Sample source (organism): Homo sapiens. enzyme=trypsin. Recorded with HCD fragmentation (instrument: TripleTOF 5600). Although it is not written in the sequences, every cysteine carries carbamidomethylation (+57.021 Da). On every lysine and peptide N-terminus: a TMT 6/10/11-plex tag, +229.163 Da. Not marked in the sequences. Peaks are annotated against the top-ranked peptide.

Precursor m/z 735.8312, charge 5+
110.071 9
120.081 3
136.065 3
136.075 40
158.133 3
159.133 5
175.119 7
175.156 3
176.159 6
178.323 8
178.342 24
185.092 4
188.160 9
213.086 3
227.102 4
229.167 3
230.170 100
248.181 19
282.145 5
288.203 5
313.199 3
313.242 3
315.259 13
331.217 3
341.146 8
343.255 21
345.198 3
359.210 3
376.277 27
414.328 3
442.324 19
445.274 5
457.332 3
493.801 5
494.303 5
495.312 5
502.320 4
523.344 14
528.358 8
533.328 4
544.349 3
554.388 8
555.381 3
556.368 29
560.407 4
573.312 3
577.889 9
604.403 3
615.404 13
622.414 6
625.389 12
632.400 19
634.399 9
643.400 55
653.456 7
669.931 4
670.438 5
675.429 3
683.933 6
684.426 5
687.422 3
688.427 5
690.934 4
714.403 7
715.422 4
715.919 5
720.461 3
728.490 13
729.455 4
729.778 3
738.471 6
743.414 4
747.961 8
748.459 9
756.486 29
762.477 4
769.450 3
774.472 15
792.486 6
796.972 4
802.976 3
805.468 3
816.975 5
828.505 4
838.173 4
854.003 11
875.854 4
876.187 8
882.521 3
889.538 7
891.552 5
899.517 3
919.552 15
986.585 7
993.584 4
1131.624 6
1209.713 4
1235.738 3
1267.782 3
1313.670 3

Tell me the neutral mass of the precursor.
The calculation (m/z − 1.00728) × 5 returns 3674.120 Da.

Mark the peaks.
376.277 y(1)+ +K
523.344 y(2)+ +F
622.414 y(3)+ +V
769.450 y(4)+ +M[Oxidation]
343.255 b(1)+ +L
442.324 b(2)+ +V
556.368 b(3)+ +N
643.400 b(4)+ +S
756.486 b(5)+ +L
919.552 b(6)+ +Y
1131.624 b(8)+ +PD
816.975 b(11)++ +GSK
762.477 b(15)+++
875.854 b(18)+++ +PEN
604.403 y(3)-H2O+
792.486 y(5)-CH4SO+
889.538 y(6)-CH4SO+
986.585 y(7)-CH4SO+
1235.738 y(16)-NH3++
625.389 b(4)-H2O+
738.471 b(5)-H2O+
315.259 a(1)+
414.328 a(2)+
615.404 a(4)+
728.490 a(5)+
891.552 a(6)+
282.145 internal PPS
341.146 internal PEN
502.320 internal GSK
554.388 internal KPV
653.456 internal PVKV
714.403 internal PDGSK
120.081 immonium F
136.075 immonium Y
230.170 cleaved tag
876.187 b(18)+++ iso1

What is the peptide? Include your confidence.
LVNSLYPDGSKPVKVPENPPSM[Oxidation]VFK (confidence 90%)